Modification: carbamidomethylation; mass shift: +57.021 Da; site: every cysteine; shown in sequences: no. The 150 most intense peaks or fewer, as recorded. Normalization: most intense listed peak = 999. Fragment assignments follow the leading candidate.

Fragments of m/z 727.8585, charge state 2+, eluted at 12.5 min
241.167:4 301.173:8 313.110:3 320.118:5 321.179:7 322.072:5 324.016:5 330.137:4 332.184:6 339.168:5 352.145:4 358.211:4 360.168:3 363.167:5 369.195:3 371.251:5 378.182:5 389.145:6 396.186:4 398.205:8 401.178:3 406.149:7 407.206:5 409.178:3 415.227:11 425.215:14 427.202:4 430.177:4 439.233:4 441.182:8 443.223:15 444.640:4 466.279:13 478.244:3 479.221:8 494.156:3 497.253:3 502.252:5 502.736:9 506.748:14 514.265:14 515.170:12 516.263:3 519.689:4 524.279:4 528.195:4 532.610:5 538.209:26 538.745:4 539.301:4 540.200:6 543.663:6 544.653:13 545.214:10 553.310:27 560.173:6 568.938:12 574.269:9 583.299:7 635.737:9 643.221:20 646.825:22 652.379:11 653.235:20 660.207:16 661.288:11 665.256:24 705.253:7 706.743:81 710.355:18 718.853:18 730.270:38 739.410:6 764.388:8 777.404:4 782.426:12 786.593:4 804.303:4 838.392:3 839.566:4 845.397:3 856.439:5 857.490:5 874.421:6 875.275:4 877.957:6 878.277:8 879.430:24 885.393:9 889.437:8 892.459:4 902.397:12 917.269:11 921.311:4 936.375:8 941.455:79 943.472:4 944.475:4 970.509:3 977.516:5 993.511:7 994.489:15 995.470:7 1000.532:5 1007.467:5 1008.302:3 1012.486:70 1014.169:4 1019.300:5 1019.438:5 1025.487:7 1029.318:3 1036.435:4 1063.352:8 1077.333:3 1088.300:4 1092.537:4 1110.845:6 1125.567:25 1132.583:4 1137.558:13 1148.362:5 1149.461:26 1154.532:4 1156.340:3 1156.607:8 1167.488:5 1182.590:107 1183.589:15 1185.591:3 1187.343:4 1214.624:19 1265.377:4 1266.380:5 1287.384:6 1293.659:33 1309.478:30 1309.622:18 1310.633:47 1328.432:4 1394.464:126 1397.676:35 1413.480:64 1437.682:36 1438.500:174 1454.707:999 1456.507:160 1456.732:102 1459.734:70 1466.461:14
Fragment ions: 466.279 -> y3 +YRK, 553.310 -> y4 +S, 652.379 -> y5 +V, 941.455 -> y7 +CE, 1012.486 -> y8 +A, 506.748 -> y8^2, 1125.567 -> y9 +L, 1182.590 -> y10 +G, 1310.633 -> y11 +Q, 1397.676 -> y12 +S, 330.137 -> b4, 443.223 -> b5 +L, 514.265 -> b6 +A, 902.397 -> b9 +CEV, 764.388 -> y6-NH3, 994.489 -> y8-H2O, 995.470 -> y8-NH3, 646.825 -> y11-H2O^2, 313.110 -> b4-NH3, 425.215 -> b5-H2O, 885.393 -> b9-NH3, 415.227 -> a5, 718.853 -> p-H2O^2, 1454.707 -> p, 1183.589 -> y10 13C
Top candidate: GSQGLACEVSYRK
Est. probability: 0.99
Mods: only the fixed ones; Chemical formula: C60H99N19O21S; Calculated monoisotopic mass: 1453.6984 Da; Error: +2.8 ppm; Explained intensity: 48%; Bond coverage: 9 of 12; Protein match: Complement component C8 beta chain (C8B, P07358); Location: 528-540

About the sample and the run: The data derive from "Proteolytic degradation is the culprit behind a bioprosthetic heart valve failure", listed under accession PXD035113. Sample origin: Homo sapiens. The peptides come from proteins digested with trypsin. The instrument was maXis.